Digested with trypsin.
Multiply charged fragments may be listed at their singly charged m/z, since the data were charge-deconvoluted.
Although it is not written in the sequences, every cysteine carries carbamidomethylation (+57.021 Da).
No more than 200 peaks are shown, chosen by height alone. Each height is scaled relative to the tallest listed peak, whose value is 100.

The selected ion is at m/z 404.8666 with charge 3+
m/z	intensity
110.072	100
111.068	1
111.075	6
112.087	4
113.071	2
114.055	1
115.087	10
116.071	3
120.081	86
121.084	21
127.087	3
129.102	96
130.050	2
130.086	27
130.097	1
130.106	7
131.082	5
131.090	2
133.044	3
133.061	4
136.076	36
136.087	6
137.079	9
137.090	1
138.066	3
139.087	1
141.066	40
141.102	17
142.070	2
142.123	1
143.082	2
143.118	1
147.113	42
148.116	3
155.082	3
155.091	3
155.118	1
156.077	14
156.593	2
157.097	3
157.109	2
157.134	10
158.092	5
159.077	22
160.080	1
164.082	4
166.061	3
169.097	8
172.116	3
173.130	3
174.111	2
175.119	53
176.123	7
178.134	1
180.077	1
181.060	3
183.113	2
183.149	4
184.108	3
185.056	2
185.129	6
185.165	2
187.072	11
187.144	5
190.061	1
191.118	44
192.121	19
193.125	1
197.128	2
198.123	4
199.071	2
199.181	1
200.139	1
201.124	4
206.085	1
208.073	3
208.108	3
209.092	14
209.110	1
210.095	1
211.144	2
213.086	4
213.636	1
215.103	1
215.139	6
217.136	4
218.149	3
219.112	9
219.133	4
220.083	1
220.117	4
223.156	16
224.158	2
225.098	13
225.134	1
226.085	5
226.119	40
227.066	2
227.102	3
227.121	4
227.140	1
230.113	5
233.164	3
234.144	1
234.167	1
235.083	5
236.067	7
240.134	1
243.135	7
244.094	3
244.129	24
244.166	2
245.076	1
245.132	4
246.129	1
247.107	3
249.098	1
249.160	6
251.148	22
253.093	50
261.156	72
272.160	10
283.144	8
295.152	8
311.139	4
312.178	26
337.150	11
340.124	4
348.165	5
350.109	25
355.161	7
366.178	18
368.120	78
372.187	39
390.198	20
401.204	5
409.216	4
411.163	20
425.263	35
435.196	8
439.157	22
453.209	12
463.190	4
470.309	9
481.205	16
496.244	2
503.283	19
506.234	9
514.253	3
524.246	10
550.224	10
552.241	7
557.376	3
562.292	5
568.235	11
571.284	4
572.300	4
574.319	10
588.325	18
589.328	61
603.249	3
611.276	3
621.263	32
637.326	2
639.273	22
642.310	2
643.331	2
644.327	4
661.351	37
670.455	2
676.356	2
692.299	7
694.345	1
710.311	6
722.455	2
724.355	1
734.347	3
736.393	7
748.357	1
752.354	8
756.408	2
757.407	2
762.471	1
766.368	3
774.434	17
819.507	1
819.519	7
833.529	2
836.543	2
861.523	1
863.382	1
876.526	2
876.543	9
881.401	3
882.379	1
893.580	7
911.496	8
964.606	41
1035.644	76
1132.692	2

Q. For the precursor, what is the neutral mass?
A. 1211.578 Da [(m/z − 1.00728) × 3].

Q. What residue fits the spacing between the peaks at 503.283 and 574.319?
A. The gap amounts to 71.036; the matching residue is alanine (A) at residue mass 71.037.

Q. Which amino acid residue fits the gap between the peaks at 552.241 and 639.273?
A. Peak-to-peak difference 87.032; matches serine (S), residue mass 87.032.

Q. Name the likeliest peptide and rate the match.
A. ADDHISALENK [very strong]

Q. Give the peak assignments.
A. immonium H 110.07 | immonium H isotope 111.08 | y1-H2O 129.10 | y1-NH3 130.09 | y2++ 131.08 | y1 147.11 | y1 isotope 148.12 | a2 159.08 | a2 isotope 160.08 | b2 187.07 | b4++ 220.08 | y2-NH3 244.13 | y2-NH3 isotope 245.13 | y2 261.16 | internal-ISA 272.16 | internal-DHI 366.18 | internal-DDH 368.12 | y3-H2O 372.19 | y3 390.20 | internal-SALE 401.20 | a4 411.16 | b4 439.16 | internal-DHIS 453.21 | internal-DDHI 481.21 | y4 503.28 | a5 524.25 | b5 552.24 | y10++ 571.28 | y5 574.32 | a6 611.28 | b6-H2O 621.26 | b6 639.27 | y6-NH3 644.33 | y6 661.35 | b7-H2O 692.30 | b7 710.31 | y7-NH3 757.41 | y7 774.43 | y8 911.50

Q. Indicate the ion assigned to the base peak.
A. m/z 110.072 = immonium H; the immonium ion of histidine.

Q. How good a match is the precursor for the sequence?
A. Calculated m/z: 404.8667; error: -0.2 ppm.